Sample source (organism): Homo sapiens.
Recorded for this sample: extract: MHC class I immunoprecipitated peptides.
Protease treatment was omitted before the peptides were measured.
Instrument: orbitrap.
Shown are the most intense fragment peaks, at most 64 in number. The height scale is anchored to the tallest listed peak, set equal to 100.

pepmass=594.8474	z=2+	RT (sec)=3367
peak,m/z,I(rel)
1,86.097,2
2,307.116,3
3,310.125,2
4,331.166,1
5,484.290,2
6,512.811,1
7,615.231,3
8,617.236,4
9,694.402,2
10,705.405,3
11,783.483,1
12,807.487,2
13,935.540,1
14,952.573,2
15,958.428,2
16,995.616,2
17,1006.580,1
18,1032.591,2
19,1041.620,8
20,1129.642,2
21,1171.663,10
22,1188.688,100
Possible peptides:
1. RVIDRAIQAF (confidence 0.90)
Modified residues: none; Molecular formula: C53H89N17O14; Calculated mass: 1187.6775 Da; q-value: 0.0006; Source protein: Acyl-CoA dehydrogenase family member 10 (ACAD10, Q6JQN1); Residues: 1006-1015; Taxon: Homo sapiens
Identified fragments: 705.405: y6, 1032.591: y9, 484.290: b4, 952.573: b8, 694.402: b6-NH3, 807.487: b7-NH3, 935.540: b8-NH3, 1006.580: b9-NH3, 1188.688: precursor, 86.097: immonium L/I